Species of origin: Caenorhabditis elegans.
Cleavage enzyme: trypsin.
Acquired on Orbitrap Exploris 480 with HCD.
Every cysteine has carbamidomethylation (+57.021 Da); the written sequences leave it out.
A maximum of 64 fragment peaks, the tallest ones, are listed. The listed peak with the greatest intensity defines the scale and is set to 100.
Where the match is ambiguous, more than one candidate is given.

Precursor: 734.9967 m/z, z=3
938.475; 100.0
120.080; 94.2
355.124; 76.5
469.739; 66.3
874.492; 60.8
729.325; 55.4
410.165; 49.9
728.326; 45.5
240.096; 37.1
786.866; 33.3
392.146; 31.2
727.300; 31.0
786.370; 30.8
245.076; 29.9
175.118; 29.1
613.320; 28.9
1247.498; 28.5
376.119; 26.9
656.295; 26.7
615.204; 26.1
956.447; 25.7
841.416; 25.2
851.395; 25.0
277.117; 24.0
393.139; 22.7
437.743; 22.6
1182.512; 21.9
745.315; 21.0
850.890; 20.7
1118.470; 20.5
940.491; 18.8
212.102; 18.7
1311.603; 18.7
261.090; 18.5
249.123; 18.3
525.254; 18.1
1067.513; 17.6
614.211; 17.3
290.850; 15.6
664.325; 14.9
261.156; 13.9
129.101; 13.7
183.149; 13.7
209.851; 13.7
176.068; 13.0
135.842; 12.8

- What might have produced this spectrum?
  QQDMELFEDEPLDYM[Oxidation]KR 0.99

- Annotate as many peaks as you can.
  175.118,y1
841.416,y6
938.475,y7
469.739,y7++
1067.513,y8
656.295,y10++
786.370,y12++
850.890,y13++
745.315,b6
437.743,y7-CH4SO++
525.254,y8-H2O++
240.096,b2-NH3
355.124,b3-NH3
615.204,b5-NH3
727.300,b6-H2O
245.076,int. ED
249.123,int. FE-CO
261.090,int. ME
261.156,int. LF
277.117,int. FE
392.146,int. FED
120.080,imm F
786.866,y12++ isotope
851.395,y13++ isotope

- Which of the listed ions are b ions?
  b6.